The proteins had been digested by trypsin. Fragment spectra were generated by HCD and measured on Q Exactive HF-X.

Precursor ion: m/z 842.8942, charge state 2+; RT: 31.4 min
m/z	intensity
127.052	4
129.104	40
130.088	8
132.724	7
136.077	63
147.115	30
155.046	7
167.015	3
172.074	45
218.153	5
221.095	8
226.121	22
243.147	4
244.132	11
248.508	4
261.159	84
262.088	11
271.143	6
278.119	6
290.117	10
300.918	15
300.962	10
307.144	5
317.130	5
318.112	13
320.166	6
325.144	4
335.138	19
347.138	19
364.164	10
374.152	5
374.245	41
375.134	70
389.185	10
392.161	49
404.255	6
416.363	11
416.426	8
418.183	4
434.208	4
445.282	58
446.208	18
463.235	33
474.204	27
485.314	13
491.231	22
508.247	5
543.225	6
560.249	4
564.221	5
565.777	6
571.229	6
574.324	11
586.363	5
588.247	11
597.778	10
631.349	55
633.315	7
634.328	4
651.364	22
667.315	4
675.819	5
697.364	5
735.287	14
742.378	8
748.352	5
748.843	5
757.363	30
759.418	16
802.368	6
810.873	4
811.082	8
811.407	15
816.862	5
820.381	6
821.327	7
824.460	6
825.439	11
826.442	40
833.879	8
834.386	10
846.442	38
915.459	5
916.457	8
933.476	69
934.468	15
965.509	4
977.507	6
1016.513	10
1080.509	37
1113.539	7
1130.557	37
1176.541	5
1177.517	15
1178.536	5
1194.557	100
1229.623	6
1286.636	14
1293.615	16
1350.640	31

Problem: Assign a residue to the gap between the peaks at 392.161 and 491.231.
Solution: The difference is 99.070, which corresponds to valine (V), residue mass 99.068.

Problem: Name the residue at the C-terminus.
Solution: Lysine, symbol K.

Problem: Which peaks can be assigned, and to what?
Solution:
ion	m/z
y11	1194.56
y2	261.16
b4-NH3	375.13
y9	933.48
imm Y	136.08
y4	445.28
y6	631.35
b4	392.16
b2	172.07
y3	374.25
y1-H2O	129.10
y8	846.44
y10	1080.51
y11-CH4SO	1130.56
a5	463.24
y13	1350.64
y1	147.12
y14++	757.36
b5-NH3	474.20
b5	491.23
b3	335.14
y12	1293.62
b7-NH3	735.29
b3-NH3	318.11
y5	574.32
b6-NH3	588.25
y2-NH3	244.13
internal NM(+15.99)	262.09
y11++	597.78
y10-CH4SO	1016.51
parent-NH3++	834.39
a4	364.16
y1-NH3	130.09
internal YG	221.10
y7-NH3	742.38
b2-NH3	155.05
b8-H2O	821.33
y12-CH4SO	1229.62
internal NY	278.12
internal GVN	271.14
internal YGV	320.17
b4-H2O	374.15
a3	307.14
y14-H2O++	748.35
y9-H2O	915.46
y14-NH3++	748.84
y11-H2O	1176.54
b3-H2O	317.13
y2-H2O	243.15
internal GVNM(+15.99)	418.18
internal NYGV	434.21
y13-NH3++	667.32

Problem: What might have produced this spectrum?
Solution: GNYGVNM(+15.99)SSQGEALNK
ID confidence: 99%

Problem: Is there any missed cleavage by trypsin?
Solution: Zero.